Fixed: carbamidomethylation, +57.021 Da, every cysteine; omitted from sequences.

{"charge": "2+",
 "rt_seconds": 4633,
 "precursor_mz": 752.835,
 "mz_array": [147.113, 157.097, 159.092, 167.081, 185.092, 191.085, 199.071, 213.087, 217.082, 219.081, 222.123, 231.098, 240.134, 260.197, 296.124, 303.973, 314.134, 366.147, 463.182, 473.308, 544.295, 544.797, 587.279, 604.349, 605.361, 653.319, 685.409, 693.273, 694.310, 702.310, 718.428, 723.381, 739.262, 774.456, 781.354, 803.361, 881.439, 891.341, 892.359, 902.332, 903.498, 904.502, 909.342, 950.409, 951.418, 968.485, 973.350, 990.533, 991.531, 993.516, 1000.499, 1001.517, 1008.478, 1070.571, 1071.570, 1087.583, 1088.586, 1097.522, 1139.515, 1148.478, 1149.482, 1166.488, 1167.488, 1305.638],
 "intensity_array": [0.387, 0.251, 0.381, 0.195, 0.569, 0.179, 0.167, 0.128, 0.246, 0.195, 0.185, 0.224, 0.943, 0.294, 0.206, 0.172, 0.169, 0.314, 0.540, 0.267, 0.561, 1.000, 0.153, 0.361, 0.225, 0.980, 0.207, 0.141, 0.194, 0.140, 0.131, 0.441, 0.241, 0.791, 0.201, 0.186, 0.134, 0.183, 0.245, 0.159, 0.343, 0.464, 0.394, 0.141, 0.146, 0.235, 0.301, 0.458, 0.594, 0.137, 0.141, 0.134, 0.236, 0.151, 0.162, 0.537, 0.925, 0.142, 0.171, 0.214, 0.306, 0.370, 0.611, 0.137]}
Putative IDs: {"M[+15.9949]AFMVQSPMFDGK": "90%"}
Modifications: oxidation on M1 | Bond coverage: 6 of 12 | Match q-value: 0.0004 | Source protein: Poly [ADP-ribose] polymerase (PARP1, A0A3Q1MVZ1) | Residues: 35-47 | Order not fixed by the main ion series: M1-A2, V5-Q6, P8-G12
Fragment assignments: 147.113 (y1), 191.085 (a2), 219.081 (b2), 366.147 (b3), 694.310 (y6), 781.354 (y7), 1008.478 (y9), 1139.515 (y10)
Apparently also in the isolation window: EKPSYDTETDPSEGLMNVLK (3+), giving 260.197 (y2), 473.308 (y4), 604.349 (y5), 774.456 (y7), 903.498 (y8), 950.409 (b8), 1087.583 (y10), 1166.488 (b10)

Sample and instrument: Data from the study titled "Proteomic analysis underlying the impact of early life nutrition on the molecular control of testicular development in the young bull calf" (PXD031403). Biological source: Bos taurus. Conditions of this sample: material: testes parenchyma. The peptides result from digestion with trypsin. Instrument: Q Exactive, HCD.